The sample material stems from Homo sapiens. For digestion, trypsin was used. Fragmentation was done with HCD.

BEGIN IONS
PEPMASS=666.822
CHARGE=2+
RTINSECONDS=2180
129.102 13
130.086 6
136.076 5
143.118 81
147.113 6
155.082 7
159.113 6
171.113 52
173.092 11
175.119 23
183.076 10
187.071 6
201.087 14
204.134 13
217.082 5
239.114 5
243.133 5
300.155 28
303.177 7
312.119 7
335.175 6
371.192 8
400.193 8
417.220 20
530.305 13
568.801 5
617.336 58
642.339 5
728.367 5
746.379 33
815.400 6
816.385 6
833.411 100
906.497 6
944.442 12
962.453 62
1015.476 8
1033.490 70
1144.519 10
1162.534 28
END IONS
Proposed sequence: GLEAESESLNQR (0.99)
PTMs: none | Matched intensity: 88% | Order not shown by the fragments: G1-L2
Fragment ions:
y(7)	833.411
a(2)	143.118
y(9)	1033.490
y(8)	962.453
y(5)	617.336
b(2)	171.113
y(6)	746.379
b(3)	300.155
y(10)	1162.534
y(1)	175.119
y(3)	417.220
int. EA	201.087
y(4)	530.305
y(8)-18	944.442
int. EA-28	173.092
int. EA-18	183.076
y(10)-18	1144.519
b(4)	371.192
y(9)-18	1015.476
y(3)-17	400.193
y(2)	303.177
y(7)-18	815.400
y(7)-17	816.385
int. ES	217.082
y(6)-18	728.367
int. LE	243.133